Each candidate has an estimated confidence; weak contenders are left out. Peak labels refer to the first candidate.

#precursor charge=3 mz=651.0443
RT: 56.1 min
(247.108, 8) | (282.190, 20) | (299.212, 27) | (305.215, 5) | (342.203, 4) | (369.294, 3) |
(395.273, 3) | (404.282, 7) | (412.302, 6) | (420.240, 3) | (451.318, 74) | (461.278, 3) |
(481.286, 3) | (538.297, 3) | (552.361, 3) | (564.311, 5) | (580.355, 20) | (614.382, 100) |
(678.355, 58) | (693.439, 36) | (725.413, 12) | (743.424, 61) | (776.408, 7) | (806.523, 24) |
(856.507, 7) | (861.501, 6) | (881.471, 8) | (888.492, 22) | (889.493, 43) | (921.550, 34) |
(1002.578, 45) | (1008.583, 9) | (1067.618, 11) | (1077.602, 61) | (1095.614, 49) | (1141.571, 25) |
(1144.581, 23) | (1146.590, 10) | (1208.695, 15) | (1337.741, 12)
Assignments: y1+ = 451.318 | y2+ = 614.382 | y3+ = 743.424 | y4+ = 856.507 | b4+ = 481.286 | b5+ = 580.355 | b6+ = 693.439 | b7+ = 806.523 | b8+ = 921.550 | b8++ = 461.278 | b9+ = 1008.583 | b10+ = 1095.614 | b11+ = 1208.695 | b12+ = 1337.741 | y3-H2O+ = 725.413 | y4-NH3++ = 420.240 | y12-H2O++ = 861.501 | b10-H2O+ = 1077.602 | a5+ = 552.361 | a10+ = 1067.618 | int. LLD = 342.203 | tag ion = 305.215
Rank 1: NPRIVLLDSSLEYK[TMTpro]
ID confidence: firm
Molecular formula: C82[13C]7H148N20[15N]2O26
Precursor error: +0.0 ppm
Share of listed intensity explained: 63%
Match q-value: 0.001
Protein match: T-complex protein 1 subunit gamma (CCT3, P49368)
Protein positions: 235-248
Species: Homo sapiens
Stretches of unproven order: N1-I4

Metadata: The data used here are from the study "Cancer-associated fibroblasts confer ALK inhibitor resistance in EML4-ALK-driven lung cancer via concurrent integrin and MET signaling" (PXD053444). This sample is of Homo sapiens origin. Sample details: run type: fraction series; extract: whole proteome (no phospho-enrichment); tmt channels: vehicle (DMSO) or ALK inhibitor (AL1), monoculture or coculture with fibroblasts, 4 replicates each; fraction: 14. Proteins were digested with trypsin. The measurements were made on Q Exactive.